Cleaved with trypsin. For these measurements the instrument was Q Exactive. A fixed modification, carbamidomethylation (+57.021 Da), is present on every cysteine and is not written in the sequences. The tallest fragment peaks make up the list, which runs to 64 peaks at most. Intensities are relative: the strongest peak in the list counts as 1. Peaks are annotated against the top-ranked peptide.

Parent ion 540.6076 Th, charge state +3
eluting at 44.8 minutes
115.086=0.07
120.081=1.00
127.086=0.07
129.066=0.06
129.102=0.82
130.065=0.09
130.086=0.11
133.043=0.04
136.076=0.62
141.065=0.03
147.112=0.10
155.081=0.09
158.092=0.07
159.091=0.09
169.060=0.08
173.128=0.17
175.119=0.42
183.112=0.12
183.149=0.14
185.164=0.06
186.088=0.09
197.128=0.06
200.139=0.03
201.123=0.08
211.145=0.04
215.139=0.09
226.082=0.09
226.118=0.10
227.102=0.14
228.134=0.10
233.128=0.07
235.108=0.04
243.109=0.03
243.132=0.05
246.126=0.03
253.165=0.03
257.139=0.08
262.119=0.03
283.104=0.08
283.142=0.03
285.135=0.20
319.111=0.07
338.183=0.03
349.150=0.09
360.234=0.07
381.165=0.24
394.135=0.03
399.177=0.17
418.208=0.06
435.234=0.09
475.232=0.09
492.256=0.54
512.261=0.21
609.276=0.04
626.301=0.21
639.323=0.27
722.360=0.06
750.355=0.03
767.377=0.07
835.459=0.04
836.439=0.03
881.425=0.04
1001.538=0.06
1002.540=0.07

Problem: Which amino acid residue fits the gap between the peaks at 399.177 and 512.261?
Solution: The step is 113.084; leucine or isoleucine (L/I) has residue mass 113.084 and matches it.

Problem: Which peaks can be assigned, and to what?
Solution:
mz,ion
175.119,y(1)+ +R
338.183,y(2)+ +Y
435.234,y(3)+ +P
492.256,y(4)+ +G
639.323,y(5)+ +F
767.377,y(6)+ +Q
881.425,y(7)+ +N
285.135,b(2)+ +HF
399.177,b(3)+ +N
512.261,b(4)+ +L
626.301,b(5)+ +N
158.092,y(1)-NH3+
418.208,y(3)-NH3+
475.232,y(4)-NH3+
750.355,y(6)-NH3+
381.165,b(3)-H2O+
609.276,b(5)-NH3+
722.360,b(6)-NH3+
257.139,a(2)+
127.086,int. GP-CO
155.081,int. GP
200.139,int. NL-CO
228.134,int. NL
243.109,int. NQ
262.119,int. FN
120.081,imm. F
136.076,imm. Y

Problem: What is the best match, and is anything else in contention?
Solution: HFNLNLNQFGPYR
Estimated probability: 0.99

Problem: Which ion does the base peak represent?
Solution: The signal at m/z 120.081 corresponds to imm. F, namely the immonium ion of phenylalanine.